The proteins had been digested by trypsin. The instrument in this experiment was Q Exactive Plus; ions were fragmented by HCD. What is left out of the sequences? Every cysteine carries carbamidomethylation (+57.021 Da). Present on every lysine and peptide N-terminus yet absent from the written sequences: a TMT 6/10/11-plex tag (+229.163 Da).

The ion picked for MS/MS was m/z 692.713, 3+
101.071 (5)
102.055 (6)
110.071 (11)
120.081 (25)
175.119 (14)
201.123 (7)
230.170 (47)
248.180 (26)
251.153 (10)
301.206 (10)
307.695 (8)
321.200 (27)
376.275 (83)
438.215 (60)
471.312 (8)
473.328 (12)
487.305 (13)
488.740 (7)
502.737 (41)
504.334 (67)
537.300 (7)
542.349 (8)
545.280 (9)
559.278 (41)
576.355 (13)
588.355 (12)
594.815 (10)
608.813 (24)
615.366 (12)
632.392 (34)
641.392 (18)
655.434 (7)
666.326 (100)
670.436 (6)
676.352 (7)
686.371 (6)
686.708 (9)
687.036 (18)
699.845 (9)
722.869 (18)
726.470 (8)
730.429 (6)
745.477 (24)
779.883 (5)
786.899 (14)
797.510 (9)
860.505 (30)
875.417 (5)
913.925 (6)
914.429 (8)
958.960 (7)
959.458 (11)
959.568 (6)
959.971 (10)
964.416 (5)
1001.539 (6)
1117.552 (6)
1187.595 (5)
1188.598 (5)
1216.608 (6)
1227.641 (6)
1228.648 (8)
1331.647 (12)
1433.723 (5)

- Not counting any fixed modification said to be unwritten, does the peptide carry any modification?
  No.

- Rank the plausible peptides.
  RDMQDELVDLQQK
Confidence: 99%

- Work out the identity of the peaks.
  666.326: b9++, 376.275: y1, 504.334: y2, 438.215: b5++, 230.170: intact tag, 502.737: b6++, 559.278: b7++, 632.392: y3, 860.505: y5, 745.477: y4, 608.813: b8++, 687.036: precursor-NH3+++, 722.869: b10++, 786.899: b11++, 487.305: y2-NH3, 1331.647: b9, 615.366: y3-NH3, 251.153: b2++, 686.708: precursor-H2O+++, 102.055: imm. E, 1117.552: b7, 959.568: y6, 1216.608: b8, 101.071: imm. Q, 875.417: b5

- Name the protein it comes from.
  Glycine betaine/L-proline ABC transporter ATP-binding protein (DQK91_00750, A0A6P1ZPP9), residues 200 to 212.

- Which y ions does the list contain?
  y1, y2, y3, y4, y5 and y6.

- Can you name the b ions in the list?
  b2, b5, b6, b7, b8, b9, b10 and b11.

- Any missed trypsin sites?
  The sequence shows 1: after R1.